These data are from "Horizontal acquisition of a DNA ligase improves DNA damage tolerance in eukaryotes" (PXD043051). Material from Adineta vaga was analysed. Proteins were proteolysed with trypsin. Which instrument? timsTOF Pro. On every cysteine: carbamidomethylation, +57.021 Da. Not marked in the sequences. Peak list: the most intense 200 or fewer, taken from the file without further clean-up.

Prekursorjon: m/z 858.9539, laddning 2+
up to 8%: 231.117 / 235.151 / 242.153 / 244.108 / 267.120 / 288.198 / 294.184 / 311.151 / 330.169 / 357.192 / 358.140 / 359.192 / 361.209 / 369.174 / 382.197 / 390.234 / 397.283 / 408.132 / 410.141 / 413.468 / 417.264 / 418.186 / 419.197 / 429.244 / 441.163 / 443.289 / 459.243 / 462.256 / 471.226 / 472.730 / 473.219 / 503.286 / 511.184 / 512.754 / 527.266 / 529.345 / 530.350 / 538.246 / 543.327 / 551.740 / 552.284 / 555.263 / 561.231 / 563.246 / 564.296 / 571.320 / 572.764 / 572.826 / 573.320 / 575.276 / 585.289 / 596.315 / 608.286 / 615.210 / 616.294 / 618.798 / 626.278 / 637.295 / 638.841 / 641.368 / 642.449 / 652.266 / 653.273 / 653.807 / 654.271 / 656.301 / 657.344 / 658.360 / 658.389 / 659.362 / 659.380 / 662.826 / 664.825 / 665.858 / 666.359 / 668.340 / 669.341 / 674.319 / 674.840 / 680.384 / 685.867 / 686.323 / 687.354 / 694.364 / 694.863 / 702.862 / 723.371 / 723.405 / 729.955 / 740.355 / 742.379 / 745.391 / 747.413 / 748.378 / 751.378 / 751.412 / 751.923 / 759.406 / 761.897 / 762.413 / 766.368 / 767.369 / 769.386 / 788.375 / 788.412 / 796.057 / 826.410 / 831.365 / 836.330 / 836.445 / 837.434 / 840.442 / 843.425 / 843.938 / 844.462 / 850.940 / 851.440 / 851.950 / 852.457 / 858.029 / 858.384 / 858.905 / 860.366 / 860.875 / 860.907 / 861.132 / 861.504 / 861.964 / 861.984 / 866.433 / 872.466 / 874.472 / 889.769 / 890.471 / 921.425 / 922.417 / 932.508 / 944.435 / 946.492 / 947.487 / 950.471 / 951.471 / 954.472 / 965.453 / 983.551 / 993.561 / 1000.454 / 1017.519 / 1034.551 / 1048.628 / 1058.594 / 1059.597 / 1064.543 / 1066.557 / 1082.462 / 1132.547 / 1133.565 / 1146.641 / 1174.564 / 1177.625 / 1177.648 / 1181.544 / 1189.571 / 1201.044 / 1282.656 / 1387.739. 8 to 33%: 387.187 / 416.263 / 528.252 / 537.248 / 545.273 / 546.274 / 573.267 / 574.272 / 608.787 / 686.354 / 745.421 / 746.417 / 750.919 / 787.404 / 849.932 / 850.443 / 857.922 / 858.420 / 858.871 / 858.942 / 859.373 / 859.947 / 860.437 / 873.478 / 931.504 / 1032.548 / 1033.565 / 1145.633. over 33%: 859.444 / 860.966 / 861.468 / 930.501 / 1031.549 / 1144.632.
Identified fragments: 244.108 is internal-GW; 288.198 is y2; 330.169 is b3; 357.192 is internal-IGW; 359.192 is a4; 369.174 is b4-18; 387.187 is b4; 416.263 is y3; 417.264 is y3 M+1; 529.345 is y4; 530.350 is y4 M+1; 545.273 is a5; 546.274 is a5 M+1; 555.263 is b5-18; 572.826 is y10^2; 573.267 is b5; 574.272 is b5 M+1; 575.276 is b5 M+2; 641.368 is y5-17; 657.344 is y11-17^2; 658.360 is a6; 658.389 is y5; 659.362 is a6 M+1; 665.858 is y11^2; 668.340 is b6-18; 669.341 is b6-18 M+1; 685.867 is y12-17^2; 686.354 is b6; 687.354 is b6 M+1; 694.364 is y12^2; 694.863 is y12^2 M+1; 745.421 is y6; 750.919 is y13^2; 759.406 is a7; 769.386 is b7-18; 787.404 is b7; 788.412 is b7 M+1; 826.410 is b8-18; 873.478 is y7; 930.501 is y8; 931.504 is y8 M+1; 932.508 is y8 M+2; 954.472 is b9-18; 1031.549 is y9; 1032.548 is y9 M+1; 1144.632 is y10; 1145.633 is y10 M+1; 1146.641 is y10 M+2; 1387.739 is y12
Proposed peptide: TDIGWLTGQSEIQLR 99%
Error: +5.2 ppm; Cleavages seen: 12 of 14; Measured neutral mass: 1715.893 Da; Residues whose order the peaks leave open: T1-D2, L14-R15